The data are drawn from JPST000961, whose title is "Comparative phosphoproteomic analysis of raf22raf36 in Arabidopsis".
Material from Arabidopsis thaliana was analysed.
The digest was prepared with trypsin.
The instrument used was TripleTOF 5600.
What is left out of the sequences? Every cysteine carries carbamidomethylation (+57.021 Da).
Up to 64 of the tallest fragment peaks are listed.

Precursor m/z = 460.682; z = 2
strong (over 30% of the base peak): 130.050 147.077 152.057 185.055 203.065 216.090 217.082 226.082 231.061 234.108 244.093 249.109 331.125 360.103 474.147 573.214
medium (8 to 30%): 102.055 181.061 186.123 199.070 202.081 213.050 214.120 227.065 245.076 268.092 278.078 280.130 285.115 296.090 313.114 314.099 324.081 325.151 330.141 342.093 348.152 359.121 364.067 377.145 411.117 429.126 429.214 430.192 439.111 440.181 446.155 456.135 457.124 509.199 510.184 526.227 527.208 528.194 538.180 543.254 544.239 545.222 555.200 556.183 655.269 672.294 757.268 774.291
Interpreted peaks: 147.077 y1, 234.108 y2, 348.152 y3, 231.061 b2, 360.103 b3, 474.147 b4, 573.214 b5, 774.291 b7, 130.050 y1-NH3, 217.082 y2-NH3, 330.141 y3-H2O, 331.125 y3-NH3, 429.214 y4-H2O, 430.192 y4-NH3, 543.254 y5-H2O, 544.239 y5-NH3, 672.294 y6-H2O, 213.050 b2-H2O, 342.093 b3-H2O, 456.135 b4-H2O, 457.124 b4-NH3, 555.200 b5-H2O, 556.183 b5-NH3, 757.268 b7-NH3, 203.065 a2, 446.155 a4, 545.222 a5, 186.123 internal NV-CO, 202.081 internal NS, 214.120 internal NV, 226.082 internal EN-H2O, 227.065 internal DE-H2O, 244.093 internal EN, 245.076 internal DE, 359.121 internal DEN, 102.055 E immonium
Putative IDs: {"DDENVNSQ": 0.99}
Mods: none | Elemental formula: C34H53N11O19 | Calculated mass: 919.3519 Da | Observed mass: 919.349 Da | Cleavage: one end was not made by the enzyme | Order not fixed by the main ion series: none